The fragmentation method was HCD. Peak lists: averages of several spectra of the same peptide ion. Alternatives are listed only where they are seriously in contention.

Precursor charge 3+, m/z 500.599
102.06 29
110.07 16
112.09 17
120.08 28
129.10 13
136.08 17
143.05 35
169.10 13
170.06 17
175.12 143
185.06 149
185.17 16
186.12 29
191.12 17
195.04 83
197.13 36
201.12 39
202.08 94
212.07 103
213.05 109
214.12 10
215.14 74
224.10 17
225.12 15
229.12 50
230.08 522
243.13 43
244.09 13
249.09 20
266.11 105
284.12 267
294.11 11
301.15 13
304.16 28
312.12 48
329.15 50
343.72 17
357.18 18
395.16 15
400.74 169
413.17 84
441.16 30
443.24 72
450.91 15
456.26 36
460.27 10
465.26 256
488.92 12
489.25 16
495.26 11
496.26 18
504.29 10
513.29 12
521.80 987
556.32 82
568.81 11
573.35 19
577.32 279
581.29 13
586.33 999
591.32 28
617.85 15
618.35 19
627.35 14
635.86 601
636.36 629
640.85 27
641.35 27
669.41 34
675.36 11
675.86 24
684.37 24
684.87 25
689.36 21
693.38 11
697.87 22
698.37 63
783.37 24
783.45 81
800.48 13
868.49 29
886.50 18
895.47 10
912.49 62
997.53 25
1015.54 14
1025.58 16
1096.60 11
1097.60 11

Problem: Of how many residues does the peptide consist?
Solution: It contains 12 residues.

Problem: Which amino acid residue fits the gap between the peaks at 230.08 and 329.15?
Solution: The spacing of 99.07 matches valine (V), whose residue mass is 99.07.

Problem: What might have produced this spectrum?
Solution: DNVELENLIRER
ID confidence: 99%
Runners-up: none

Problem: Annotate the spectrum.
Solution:
E immonium: 102.06
R-17 immonium: 112.09
y1: 175.12
int. NV-28: 186.12
int. VE-28: 201.12
a2: 202.08
b2-18: 212.07
b2-17: 213.05
int. NV: 214.12
int. EL-28: 215.14
int. EL-18: 225.12
int. VE: 229.12
b2: 230.08
int. EL: 243.13
int. EN: 244.09
a3: 301.15
y2: 304.16
b3-17: 312.12
b3: 329.15
y5^2+: 343.72
int. LEN: 357.18
y6^2+: 400.74
b4-17: 441.16
y3-17: 443.24
y7-18^2+: 456.26
y3: 460.27
y7^2+: 465.26
y8-17^2+: 513.29
y8^2+: 521.80
y4-17: 556.32
y4: 573.35
y9-18^2+: 577.32
y9^2+: 586.33
y10-17^2+: 627.35
y10^2+: 635.86
y10^2+ isotope: 636.36
y5-17: 669.41
y11-17^2+: 684.37
y11-17^2+ isotope: 684.87
y6-17: 783.45
y6: 800.48
y7-17: 912.49
y8-17: 1025.58

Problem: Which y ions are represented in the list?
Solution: y1, y2, y3, y4, y5, y6, y7, y8, y9 and y10.